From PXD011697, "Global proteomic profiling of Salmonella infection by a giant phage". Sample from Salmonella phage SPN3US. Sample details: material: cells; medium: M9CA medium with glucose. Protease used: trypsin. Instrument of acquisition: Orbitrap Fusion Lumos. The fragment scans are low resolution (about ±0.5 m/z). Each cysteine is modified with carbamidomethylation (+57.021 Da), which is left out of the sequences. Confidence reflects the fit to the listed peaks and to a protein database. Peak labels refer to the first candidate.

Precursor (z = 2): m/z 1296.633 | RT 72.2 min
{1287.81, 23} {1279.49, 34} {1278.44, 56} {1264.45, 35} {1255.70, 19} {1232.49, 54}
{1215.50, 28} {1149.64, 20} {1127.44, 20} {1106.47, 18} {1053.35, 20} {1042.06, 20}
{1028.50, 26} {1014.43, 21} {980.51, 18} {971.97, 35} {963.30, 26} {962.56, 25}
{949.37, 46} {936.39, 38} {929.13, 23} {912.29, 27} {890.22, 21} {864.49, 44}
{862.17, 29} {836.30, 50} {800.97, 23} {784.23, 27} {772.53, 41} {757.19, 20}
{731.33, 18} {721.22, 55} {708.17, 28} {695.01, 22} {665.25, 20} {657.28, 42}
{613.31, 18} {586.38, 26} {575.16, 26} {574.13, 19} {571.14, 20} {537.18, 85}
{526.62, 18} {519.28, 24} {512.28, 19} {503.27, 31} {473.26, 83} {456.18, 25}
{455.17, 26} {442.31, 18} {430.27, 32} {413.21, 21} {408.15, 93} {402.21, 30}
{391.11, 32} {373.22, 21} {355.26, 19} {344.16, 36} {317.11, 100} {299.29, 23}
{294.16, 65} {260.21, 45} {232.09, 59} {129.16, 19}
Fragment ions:
  294.16 y2 +M(+15.99)K
  408.15 y3 +N
  537.18 y4 +E
  721.22 y6 +AI
  836.30 y7 +D
  949.37 y8 +I
  260.21 b2 +CV
  317.11 b3 +G
  430.27 b4 +I
  929.13 b8
  1278.44 b11 +LVH
  936.39 b16++
  971.97 b17++ +A
  1028.50 b18++ +I
  129.16 y1-H2O
  519.28 y4-H2O
  784.23 b7-NH3
  912.29 b8-NH3
  232.09 a2
  402.21 a4
  1014.43 a9
  1287.81 precursor-H2O++
  1279.49 b11 M+1
Shortlist:
1. CVGIQNEQLVHHDIIDAIENM(+15.99)K | 0.99
Mods: oxidation on M21; Chemical formula: C109H178N32O37S2; Matched intensity: 48%; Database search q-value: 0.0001; Measured neutral mass: 2591.251 Da; Residues whose order the peaks leave open: C1-V2, Q5-Q8, L9-H11, H12-I14, M21-K22